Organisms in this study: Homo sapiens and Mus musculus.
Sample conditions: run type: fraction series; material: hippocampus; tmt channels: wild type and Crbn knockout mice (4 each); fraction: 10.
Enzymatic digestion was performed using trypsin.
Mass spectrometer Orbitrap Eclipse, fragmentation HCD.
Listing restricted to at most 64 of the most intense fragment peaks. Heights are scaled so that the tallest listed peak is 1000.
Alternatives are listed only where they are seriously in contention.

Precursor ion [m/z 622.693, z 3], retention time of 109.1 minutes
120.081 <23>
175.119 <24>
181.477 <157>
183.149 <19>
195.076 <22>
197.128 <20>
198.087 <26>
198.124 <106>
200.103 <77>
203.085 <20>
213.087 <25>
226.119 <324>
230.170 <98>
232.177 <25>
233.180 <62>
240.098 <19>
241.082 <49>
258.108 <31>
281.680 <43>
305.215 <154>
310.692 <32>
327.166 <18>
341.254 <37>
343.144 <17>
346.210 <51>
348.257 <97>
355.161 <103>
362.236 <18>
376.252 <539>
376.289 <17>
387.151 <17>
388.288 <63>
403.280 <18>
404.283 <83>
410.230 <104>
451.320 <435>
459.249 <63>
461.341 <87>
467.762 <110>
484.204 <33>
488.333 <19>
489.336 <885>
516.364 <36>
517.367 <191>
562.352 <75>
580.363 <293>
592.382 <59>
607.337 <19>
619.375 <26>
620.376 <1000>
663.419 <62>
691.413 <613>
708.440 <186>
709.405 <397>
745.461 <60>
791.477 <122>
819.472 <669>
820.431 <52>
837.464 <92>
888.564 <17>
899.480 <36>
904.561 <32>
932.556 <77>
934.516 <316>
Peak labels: 198.124 (internal-PQ-CO), 200.103 (internal-AQ), 203.085 (internal-MA), 226.119 (internal-PQ), 240.098 (internal-QE-H2O), 258.108 (internal-QE), 281.680 (y2-H2O++), 305.215 (intact tag), 348.257 (a1), 355.161 (internal-PQE), 376.252 (b1), 387.151 (internal-QEE), 410.230 (y4-H2O++), 451.320 (y1), 459.249 (y5-NH3++), 461.341 (a2), 467.762 (y5++), 484.204 (internal-PQEE), 489.336 (b2), 562.352 (y2-H2O), 580.363 (y2), 592.382 (a3), 620.376 (b3), 663.419 (a4), 691.413 (b4), 709.405 (y3), 791.477 (a5), 819.472 (b5), 820.431 (y4-NH3), 837.464 (y4), 904.561 (a6), 932.556 (b6), 934.516 (y5)
Likeliest peptide: (tmtpro)-AIMAQLPQEEK(tmtpro)
Confidence: 0.99
PTMs: a TMTpro tag on the N-terminus and a TMTpro tag on K11
Molecular formula: C70[13C]14H142N16[15N]4O24S
Calculated monoisotopic mass: 1865.0578 Da
Neutral mass: 1865.057 Da
Order not shown by the fragments: none